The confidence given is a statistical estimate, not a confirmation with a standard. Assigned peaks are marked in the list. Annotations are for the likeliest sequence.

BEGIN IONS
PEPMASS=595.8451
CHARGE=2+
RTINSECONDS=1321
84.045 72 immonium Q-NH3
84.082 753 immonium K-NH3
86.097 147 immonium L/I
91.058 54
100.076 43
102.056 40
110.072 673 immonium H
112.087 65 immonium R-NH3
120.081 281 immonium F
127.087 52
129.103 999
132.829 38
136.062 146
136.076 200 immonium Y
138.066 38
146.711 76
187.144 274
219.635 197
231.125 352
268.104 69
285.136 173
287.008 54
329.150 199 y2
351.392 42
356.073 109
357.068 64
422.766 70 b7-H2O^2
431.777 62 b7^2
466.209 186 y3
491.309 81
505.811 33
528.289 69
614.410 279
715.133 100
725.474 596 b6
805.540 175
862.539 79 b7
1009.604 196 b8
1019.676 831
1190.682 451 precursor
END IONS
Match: RLKQAKHFY, 90%
Mods: none
Chemical formula: C56H87N17O12
Bonds covered: 3 of 8
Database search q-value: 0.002
Source protein: Sacsin (SACS, Q9NZJ4)
Position in protein: 3533-3541
Measured neutral mass: 1189.676 Da
Order not shown by the fragments: R1-K6

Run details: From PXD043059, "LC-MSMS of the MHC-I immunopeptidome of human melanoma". Derived from Homo sapiens. Data were acquired on peptides that had not been treated with a protease. Measured on orbitrap.